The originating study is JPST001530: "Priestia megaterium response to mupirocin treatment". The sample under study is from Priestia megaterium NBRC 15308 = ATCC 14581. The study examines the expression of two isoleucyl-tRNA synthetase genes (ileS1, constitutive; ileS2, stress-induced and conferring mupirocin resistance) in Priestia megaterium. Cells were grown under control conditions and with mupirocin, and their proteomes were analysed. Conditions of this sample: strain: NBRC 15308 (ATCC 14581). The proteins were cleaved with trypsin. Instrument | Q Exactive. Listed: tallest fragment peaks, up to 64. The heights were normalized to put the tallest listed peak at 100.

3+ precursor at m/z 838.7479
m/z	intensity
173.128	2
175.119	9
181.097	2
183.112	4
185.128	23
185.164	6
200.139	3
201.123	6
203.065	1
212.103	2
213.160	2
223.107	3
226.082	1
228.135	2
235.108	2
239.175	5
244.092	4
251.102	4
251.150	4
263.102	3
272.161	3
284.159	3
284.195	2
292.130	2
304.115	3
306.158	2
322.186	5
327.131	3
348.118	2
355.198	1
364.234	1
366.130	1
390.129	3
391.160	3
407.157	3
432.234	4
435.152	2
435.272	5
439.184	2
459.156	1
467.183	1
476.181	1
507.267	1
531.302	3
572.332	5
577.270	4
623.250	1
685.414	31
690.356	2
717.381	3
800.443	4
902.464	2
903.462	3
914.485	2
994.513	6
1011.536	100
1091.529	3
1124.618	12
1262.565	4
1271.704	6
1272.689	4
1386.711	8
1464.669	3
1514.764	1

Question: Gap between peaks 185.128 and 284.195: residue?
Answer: The gap comes to 99.067. The residue that fits is valine (V), residue mass 99.068.

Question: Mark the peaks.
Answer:
| m/z | ion |
|---|---|
| 175.119 | y1 +R |
| 322.186 | y2 +F |
| 435.272 | y3 +L |
| 572.332 | y4 +H |
| 685.414 | y5 +L |
| 800.443 | y6 +D |
| 914.485 | y7 +N |
| 1011.536 | y8 +P |
| 1124.618 | y9 +I |
| 1271.704 | y10 +F |
| 1386.711 | y11 +D |
| 1514.764 | y12 +Q |
| 185.128 | b2 +IA |
| 284.195 | b3 +V |
| 994.513 | y8-NH3 |
| 173.128 | int(VT-CO) |
| 183.112 | int(VT-H2O) |
| 201.123 | int(VT) |
| 203.065 | int(SD) |
| 212.103 | int(PN) |
| 223.107 | int(YS-CO) |
| 235.108 | int(DF-CO) |
| 244.092 | int(QD) |
| 251.102 | int(YS) |
| 251.150 | int(LH) |
| 263.102 | int(DF) |
| 272.161 | int(AVT) |
| 292.130 | int(YQ) |
| 304.115 | int(TSD) |
| 327.131 | int(PND) |
| 348.118 | int(SDY-H2O) |
| 364.234 | int(LHL) |
| 366.130 | int(SDY) |
| 391.160 | int(QDF) |
| 407.157 | int(YQD) |
| 577.270 | int(PNDLH) |
| 690.356 | int(PNDLHL) |

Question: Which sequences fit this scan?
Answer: IAVTSDYSYQDFIPNDLHLFR (99%)

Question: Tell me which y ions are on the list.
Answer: y1, y2, y3, y4, y5, y6, y7, y8, y9, y10, y11 and y12.

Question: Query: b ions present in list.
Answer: b2 and b3.

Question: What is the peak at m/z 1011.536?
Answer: The signal at m/z 1011.536 corresponds to y8, namely the last 8 residues (PNDLHLFR), charge 1+.

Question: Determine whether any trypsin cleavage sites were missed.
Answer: Missed cleavages: none.